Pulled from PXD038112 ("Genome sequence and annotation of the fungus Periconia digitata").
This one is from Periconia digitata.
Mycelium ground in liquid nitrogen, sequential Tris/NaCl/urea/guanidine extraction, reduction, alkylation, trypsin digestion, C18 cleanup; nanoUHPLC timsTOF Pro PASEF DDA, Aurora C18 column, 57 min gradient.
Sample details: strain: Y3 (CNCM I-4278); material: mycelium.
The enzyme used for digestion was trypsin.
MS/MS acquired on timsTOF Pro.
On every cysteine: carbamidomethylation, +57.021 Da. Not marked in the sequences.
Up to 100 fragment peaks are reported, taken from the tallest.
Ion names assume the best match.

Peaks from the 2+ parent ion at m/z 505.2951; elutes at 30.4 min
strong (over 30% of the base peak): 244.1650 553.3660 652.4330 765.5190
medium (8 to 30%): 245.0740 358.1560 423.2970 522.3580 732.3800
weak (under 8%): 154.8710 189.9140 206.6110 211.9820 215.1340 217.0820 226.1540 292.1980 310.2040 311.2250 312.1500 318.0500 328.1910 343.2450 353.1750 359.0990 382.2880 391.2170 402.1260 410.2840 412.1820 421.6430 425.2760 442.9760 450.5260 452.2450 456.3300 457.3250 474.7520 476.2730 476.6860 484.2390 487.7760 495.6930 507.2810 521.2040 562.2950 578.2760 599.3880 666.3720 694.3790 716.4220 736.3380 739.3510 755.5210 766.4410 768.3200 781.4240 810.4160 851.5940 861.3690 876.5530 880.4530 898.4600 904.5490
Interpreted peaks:
244.1650,y2 +PK
553.3660,y5 +PLV
652.4330,y6 +V
765.5190,y7 +I
245.0740,b2 +DE
358.1560,b3 +I
766.4410,b7
226.1540,y2-H2O
876.5530,y8-H2O
217.0820,a2
Possible identities:
1. DEIVPLVPK, probability 99%
Formula: C47H80N10O14 | Monoisotopic mass: 1008.5855 Da | Explained intensity: 56% | Bonds covered: 4 of 8 | From protein: Transcriptional coactivator p15 (PC4) C-terminal domain-containing protein (PDIGIT_LOCUS8447, A0A9W4UI11) | Position in protein: 47-55